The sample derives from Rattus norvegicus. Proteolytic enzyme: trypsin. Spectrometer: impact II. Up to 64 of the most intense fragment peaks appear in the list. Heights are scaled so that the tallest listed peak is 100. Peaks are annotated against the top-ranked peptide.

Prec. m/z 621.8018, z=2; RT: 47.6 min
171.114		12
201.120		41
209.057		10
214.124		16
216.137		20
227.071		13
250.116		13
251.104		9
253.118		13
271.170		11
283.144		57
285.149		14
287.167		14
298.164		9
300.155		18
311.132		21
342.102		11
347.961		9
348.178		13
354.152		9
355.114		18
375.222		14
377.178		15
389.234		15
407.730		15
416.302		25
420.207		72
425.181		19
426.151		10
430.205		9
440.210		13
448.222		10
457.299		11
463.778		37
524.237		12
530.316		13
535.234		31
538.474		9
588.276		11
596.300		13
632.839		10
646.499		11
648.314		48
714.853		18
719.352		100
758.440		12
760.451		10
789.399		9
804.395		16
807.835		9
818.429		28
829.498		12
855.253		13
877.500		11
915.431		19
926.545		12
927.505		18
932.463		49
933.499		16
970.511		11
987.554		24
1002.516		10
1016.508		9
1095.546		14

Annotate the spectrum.
420.207 (y(4)), 535.234 (y(5) +D), 648.314 (y(6) +L), 719.352 (y(7) +A), 818.429 (y(8) +V), 932.463 (y(9) +N), 425.181 (b(3) +FYN), 915.431 (y(9)-NH3), 283.144 (a(2)), 300.155 (int ALD), 377.178 (int YNV)

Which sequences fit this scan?
FYNVALDTGDK (prob. 99%)

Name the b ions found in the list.
b3.

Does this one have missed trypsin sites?
None.

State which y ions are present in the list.
y4, y5, y6, y7, y8 and y9.

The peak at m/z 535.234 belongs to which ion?
m/z 535.234 = y(5); the last 5 residues (DTGDK), charge 1+.